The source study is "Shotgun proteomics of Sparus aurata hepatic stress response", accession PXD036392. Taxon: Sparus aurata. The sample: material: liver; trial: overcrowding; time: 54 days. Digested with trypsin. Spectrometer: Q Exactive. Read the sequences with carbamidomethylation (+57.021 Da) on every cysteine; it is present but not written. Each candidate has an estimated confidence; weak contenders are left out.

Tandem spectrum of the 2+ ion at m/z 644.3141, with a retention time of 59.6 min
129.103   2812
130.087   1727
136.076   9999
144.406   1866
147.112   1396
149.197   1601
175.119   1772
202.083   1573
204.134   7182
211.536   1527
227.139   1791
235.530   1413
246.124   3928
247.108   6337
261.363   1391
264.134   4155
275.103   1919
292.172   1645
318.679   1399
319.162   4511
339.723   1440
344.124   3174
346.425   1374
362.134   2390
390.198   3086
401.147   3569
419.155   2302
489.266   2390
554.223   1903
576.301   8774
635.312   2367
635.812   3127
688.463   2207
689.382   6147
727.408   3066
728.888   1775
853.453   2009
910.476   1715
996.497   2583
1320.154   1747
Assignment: QYSGYLSVADGK (99%)
Mods: none | Chemical formula: C57H86N14O20 | Explained intensity: 57% | Cleavages seen: 8 of 11 | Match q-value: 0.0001 | Protein: Carboxypeptidase (ctsa, A0A671V0U9) | Position in protein: 40-51 | Observed mass: 1286.614 Da | Order taken from the database: Q1-Y2, S3-Y5
Peaks accounted for:
129.103   2812 = y1-18
130.087   1727 = y1-17
136.076   9999 = imm. Y
144.406   1866 = ?
147.112   1396 = y1
149.197   1601 = ?
175.119   1772 = ?
202.083   1573 = ?
204.134   7182 = y2
211.536   1527 = ?
227.139   1791 = ?
235.530   1413 = ?
246.124   3928 = ?
247.108   6337 = ?
261.363   1391 = ?
264.134   4155 = a2
275.103   1919 = b2-17
292.172   1645 = ?
318.679   1399 = ?
319.162   4511 = y3
339.723   1440 = ?
344.124   3174 = ?
346.425   1374 = ?
362.134   2390 = b3-17
390.198   3086 = y4
401.147   3569 = ?
419.155   2302 = b4-17
489.266   2390 = y5
554.223   1903 = ?
576.301   8774 = y6
635.312   2367 = precursor-18^2+
635.812   3127 = precursor-18^2+ iso1
688.463   2207 = ?
689.382   6147 = y7
727.408   3066 = ?
728.888   1775 = ?
853.453   2009 = ?
910.476   1715 = ?
996.497   2583 = y10
1320.154   1747 = ?